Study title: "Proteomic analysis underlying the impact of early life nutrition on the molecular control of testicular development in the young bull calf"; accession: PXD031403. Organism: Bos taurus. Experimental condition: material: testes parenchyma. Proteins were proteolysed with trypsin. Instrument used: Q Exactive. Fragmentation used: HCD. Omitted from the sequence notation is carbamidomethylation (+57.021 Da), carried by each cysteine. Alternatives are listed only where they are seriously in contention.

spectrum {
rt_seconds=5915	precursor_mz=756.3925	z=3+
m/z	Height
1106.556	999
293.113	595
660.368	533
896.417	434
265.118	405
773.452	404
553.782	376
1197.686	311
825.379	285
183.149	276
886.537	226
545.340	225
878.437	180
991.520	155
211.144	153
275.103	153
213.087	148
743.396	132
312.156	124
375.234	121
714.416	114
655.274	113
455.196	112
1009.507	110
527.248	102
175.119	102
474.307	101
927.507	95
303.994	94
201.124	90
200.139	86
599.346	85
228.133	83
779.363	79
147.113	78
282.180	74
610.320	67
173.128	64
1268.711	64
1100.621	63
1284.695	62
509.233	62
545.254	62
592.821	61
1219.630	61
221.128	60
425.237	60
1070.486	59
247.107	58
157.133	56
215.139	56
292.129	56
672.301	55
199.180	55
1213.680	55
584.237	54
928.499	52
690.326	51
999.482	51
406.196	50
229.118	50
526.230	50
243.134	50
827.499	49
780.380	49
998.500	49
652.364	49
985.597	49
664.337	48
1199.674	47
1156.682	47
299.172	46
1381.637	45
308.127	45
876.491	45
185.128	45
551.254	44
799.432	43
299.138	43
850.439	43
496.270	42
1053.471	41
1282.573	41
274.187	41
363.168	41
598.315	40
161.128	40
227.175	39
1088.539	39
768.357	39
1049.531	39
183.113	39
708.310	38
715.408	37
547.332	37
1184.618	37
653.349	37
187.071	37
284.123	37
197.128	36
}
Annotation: y1 +R (175.119) | y2 +V (274.187) | y3 +T (375.234) | y4 +V (474.307) | y5 +A (545.340) | y6 +D (660.368) | y7 +L (773.452) | y8 +L (886.537) | y9 +V (985.597) | y10 +D (1100.621) | y11 +P (1197.686) | y11(2+) (599.346) | y12 +A (1268.711) | b6 (545.254) | b7 +Y (708.310) | b10 +YQA (1070.486) | b12 +PD (1282.573) | b13 +V (1381.637) | b6-H2O (527.248) | b10-NH3 (1053.471) | internal APD (284.123) | internal PDV (312.156) | internal YQA (363.168) | internal PDVL (425.237) | internal YYQ (455.196) | internal YYQA (526.230) | internal PDVLLD (653.349)
Top candidate: GTTEGVYYQAPDVLLDAVTVR (firm, 99%)
Monoisotopic mass: 2266.1481 Da; Precursor error: +3.3 ppm; Intensity explained: 29%; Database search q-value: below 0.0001; Observed mass: 2266.156 Da; Order taken from the database: G1-V6, Y8-Q9